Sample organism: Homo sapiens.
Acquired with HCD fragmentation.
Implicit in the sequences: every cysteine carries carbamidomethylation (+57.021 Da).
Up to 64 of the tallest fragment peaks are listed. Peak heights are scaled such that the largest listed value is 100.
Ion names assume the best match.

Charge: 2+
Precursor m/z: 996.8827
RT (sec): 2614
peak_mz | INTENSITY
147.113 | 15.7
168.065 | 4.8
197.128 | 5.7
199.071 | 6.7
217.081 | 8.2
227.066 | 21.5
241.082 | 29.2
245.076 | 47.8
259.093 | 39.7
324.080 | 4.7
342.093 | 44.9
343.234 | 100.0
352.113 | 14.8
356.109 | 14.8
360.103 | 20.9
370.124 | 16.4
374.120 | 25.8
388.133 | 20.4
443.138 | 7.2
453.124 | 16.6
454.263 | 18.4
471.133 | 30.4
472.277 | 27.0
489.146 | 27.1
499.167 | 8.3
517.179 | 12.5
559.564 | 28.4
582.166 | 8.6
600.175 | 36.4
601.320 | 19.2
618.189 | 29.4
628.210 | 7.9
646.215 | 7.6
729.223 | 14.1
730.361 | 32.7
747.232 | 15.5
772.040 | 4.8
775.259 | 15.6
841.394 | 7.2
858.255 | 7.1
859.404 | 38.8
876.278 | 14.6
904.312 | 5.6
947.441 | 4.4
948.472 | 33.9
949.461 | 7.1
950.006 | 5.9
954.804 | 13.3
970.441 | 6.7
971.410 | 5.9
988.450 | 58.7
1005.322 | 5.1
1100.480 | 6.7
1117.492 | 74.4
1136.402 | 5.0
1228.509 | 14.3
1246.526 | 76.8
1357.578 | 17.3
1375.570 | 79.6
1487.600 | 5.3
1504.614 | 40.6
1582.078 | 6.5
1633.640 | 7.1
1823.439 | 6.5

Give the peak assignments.
y1 +K 147.113
y3 +PV 343.234
y4 +E 472.277
y5 +E 601.320
y6 +E 730.361
y7 +E 859.404
y8 +E 988.450
y9 +E 1117.492
y10 +E 1246.526
y11 +E 1375.570
y12 +E 1504.614
b2 +ED 245.076
b3 +D 360.103
b4 +E 489.146
b5 +E 618.189
b6 +E 747.232
b7 +E 876.278
b8 +E 1005.322
y4-H2O 454.263
y7-H2O 841.394
y8-H2O 970.441
y8-NH3 971.410
y10-H2O 1228.509
y11-H2O 1357.578
y12-NH3 1487.600
b2-H2O 227.066
b3-H2O 342.093
b4-H2O 471.133
b5-H2O 600.175
b6-H2O 729.223
b7-H2O 858.255
a2 217.081
int PV 197.128
int EE-H2O 241.082
int EE 259.093
int DEE-H2O 356.109
int EEE-H2O 370.124
int DEE 374.120
int EEE 388.133
int EEEE 517.179

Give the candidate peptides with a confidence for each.
EDDEEEEEEEEEEPVK
Conf.: 0.99